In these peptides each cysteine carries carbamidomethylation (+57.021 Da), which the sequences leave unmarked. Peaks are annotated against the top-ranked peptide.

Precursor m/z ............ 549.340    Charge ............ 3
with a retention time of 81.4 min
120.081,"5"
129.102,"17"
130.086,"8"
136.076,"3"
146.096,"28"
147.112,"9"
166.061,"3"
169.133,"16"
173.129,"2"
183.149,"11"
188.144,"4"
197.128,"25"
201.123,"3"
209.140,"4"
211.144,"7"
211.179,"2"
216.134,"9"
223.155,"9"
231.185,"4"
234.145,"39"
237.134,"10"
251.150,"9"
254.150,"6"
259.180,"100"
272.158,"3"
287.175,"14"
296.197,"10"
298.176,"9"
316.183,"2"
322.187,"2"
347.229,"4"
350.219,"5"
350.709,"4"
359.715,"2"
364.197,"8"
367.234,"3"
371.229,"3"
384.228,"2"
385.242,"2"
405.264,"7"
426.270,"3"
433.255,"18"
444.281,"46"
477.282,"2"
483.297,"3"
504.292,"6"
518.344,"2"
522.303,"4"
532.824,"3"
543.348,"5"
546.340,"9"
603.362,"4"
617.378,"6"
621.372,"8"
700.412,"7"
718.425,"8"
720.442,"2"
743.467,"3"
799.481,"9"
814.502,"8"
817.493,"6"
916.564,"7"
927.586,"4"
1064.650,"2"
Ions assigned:
147.11 → y1 +K
234.15 → y2 +S
347.23 → y3 +I
444.28 → y4 +P
543.35 → y5 +V
743.47 → y7 +TV
814.50 → y8 +A
927.59 → y9 +I
1064.65 → y10 +H
532.82 → y10^2+
287.18 → b2 +(+26)-FL
384.23 → b3 +P
483.30 → b4 +V
129.10 → y1-H2O
130.09 → y1-NH3
216.13 → y2-H2O
426.27 → y4-H2O
146.10 → a1
259.18 → a2
169.13 → int PV-CO
173.13 → int TV-CO
183.15 → int LP-CO
197.13 → int PV
201.12 → int TV
209.14 → int VH-CO
211.14 → int LP
223.16 → int HI-CO
237.13 → int VH
251.15 → int HI
254.15 → int ATV-H2O
272.16 → int ATV
296.20 → int PVV
298.18 → int PIS
322.19 → int HIA
350.22 → int VHI
371.23 → int ATVV
385.24 → int IATV
433.26 → int PVVH
546.34 → int PVVHI
617.38 → int PVVHIA
120.08 → imm(F)
Candidates:
1. (+26)-FLPVVHIATVVPISK (prob. 85%)
Modifications: an acetaldehyde adduct on the N-terminus; Monoisotopic mass: 1644.9967 Da; Intensity explained: 82%; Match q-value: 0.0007; Source protein: Glycine reductase complex selenoprotein GrdB2 (grdB-2, Q73KU8); Position in protein: 365-379; Neutral mass: 1644.998 Da

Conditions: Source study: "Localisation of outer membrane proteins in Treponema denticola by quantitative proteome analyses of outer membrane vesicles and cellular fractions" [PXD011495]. The sample originates from Treponema denticola ATCC 35405. Experimental condition: strain: ATCC 35405. Proteins were cut into peptides with trypsin. The measurements were made on Q Exactive.